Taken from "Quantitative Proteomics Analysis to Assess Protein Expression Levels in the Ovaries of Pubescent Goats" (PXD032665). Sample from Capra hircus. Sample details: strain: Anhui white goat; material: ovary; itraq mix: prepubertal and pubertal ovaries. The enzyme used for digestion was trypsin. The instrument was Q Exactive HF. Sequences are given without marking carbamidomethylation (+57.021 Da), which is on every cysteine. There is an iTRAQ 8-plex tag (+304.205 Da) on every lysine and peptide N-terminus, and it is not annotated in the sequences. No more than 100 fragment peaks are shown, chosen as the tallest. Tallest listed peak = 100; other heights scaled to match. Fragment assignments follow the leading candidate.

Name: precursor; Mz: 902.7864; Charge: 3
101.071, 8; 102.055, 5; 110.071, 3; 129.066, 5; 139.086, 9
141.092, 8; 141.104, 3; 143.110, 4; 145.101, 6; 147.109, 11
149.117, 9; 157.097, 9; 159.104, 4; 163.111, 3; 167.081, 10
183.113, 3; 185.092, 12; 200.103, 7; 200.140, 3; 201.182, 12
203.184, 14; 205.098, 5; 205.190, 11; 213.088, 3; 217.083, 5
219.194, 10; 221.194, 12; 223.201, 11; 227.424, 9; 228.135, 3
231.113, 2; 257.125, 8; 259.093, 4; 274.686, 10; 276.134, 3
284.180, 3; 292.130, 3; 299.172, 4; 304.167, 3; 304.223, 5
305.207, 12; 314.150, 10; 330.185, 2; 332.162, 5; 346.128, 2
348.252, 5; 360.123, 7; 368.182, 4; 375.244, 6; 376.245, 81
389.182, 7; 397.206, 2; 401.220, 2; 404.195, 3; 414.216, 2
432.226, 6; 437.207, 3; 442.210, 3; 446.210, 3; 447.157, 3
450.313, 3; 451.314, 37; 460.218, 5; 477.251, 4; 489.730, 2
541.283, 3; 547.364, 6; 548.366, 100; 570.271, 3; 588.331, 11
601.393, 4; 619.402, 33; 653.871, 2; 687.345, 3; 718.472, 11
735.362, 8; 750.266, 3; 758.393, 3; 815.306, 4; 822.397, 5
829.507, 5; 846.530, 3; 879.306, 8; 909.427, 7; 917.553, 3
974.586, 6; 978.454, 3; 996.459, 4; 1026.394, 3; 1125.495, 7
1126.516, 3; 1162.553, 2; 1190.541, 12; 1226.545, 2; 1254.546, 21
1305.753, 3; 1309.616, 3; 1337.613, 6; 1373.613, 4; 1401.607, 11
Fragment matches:
- 451.314: y1 +K
- 548.366: y2 +P
- 274.686: y2++
- 619.402: y3 +A
- 718.472: y4 +V
- 846.530: y5 +Q
- 917.553: y6 +A
- 974.586: y7 +G
- 1305.753: y10 +PSF
- 376.245: b1 +A
- 588.331: b3 +PD
- 735.362: b4 +M[+15.9949]
- 822.397: b5 +S
- 909.427: b6 +S
- 996.459: b7 +S
- 1125.495: b8 +E
- 1254.546: b9 +E
- 1401.607: b10 +F
- 601.393: y3-H2O
- 829.507: y5-NH3
- 758.393: b5-CH4SO
- 978.454: b7-H2O
- 1190.541: b9-CH4SO
- 1337.613: b10-CH4SO
- 348.252: a1
- 1226.545: a9
- 1373.613: a10
- 129.066: internal GA
- 157.097: internal PS-CO
- 167.081: internal PS-H2O
- 185.092: internal PS
- 200.103: internal AQ
- 200.140: internal QV-CO
- 205.098: internal FG
- 213.088: internal PD
- 217.083: internal SE
- 228.135: internal QV
- 257.125: internal GAQ
- 259.093: internal EE
- 276.134: internal FGA
- 292.130: internal SFG
- 299.172: internal AQV
- 360.123: internal PDM[+15.9949]
- 389.182: internal PSFG
- 460.218: internal PSFGA
- 101.071: Imm-Q
- 102.055: Imm-E
Candidate: APDM[+15.9949]SSSEEFPSFGAQVAPK (high, 99%)
Modifications: oxidation on M4; Intensity explained: 65%; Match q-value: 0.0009; Observed mass: 2705.337 Da